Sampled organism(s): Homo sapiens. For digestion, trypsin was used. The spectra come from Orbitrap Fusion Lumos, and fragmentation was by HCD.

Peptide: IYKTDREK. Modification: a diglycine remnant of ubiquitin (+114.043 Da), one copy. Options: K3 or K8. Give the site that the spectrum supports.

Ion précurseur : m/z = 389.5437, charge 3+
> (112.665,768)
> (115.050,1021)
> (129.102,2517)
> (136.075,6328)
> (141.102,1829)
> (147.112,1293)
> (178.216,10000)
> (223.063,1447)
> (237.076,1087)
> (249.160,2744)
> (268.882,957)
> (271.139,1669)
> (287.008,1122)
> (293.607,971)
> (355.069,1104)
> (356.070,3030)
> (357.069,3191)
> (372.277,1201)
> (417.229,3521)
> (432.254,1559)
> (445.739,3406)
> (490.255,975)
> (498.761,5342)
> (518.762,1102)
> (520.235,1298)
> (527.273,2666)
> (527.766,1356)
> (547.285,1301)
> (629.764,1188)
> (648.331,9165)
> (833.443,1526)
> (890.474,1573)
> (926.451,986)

With the modification at K3, the peptide reads IYK[+114.0429]TDREK. The ions y3 at 432.254, y4 at 547.285 and y5 at 648.331 fit K3 and not K8.

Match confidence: high
Fragment assignments:
* 147.112 = y1
* 432.254 = y3
* 547.285 = y4
* 648.331 = y5
* 890.474 = y6
* 445.739 = y6^2
* 527.273 = y7^2
* 129.102 = y1-H2O
* 518.762 = y7-NH3^2
* 249.160 = a2
* 136.075 = Y immonium